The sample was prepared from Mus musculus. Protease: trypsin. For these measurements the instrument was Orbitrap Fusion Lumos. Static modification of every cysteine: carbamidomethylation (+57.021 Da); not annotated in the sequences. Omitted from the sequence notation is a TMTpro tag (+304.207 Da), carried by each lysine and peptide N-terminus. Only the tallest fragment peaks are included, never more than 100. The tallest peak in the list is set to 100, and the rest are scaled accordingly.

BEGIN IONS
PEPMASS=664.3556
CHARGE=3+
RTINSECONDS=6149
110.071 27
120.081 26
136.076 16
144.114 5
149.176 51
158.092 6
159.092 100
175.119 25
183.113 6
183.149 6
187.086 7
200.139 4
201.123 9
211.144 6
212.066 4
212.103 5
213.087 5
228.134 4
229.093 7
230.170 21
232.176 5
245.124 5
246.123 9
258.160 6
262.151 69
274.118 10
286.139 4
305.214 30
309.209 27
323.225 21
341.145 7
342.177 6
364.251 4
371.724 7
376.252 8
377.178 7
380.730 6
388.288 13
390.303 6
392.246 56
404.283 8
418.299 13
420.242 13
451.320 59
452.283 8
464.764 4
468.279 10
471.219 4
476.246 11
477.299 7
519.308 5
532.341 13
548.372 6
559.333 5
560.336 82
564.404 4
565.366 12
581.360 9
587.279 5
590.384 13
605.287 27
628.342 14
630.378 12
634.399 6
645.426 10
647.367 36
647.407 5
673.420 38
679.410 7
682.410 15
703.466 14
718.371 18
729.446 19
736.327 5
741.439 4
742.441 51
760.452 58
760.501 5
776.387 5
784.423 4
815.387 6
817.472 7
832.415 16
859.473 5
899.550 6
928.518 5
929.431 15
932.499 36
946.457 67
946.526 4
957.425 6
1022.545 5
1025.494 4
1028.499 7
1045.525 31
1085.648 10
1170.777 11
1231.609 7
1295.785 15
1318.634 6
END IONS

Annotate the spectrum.
y1 +R: 175.119
y2 +S: 262.151
y3 +D: 377.178
y4 +V: 476.246
y5 +E: 605.287
y6 +L: 718.371
y7 +N: 832.415
y8 +N: 946.457
y9 +V: 1045.525
y10 +W: 1231.609
y11 +S: 1318.634
b1 +S: 392.246
b3 +PA: 560.336
b4 +I: 673.420
b5 +S: 760.452
b6 +W: 946.526
y1-NH3: 158.092
y2-NH3: 245.124
y5-H2O: 587.279
y7-NH3: 815.387
y8-NH3: 929.431
y9-NH3: 1028.499
b5-H2O: 742.441
b6-H2O: 928.518
a1: 364.251
a3: 532.341
a4: 645.426
int IS-H2O: 183.113
int NL-CO: 200.139
int IS: 201.123
int NL: 228.134
int NN: 229.093
int SW-CO: 246.123
int SW: 274.118
int NNL: 342.177
int NNLE: 471.219
immonium W: 159.092
intact tag: 305.214

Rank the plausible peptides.
SPAISWVNNLEVDSR (confidence 99%)

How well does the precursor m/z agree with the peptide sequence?
Calculated m/z: 664.3554; error: +0.3 ppm.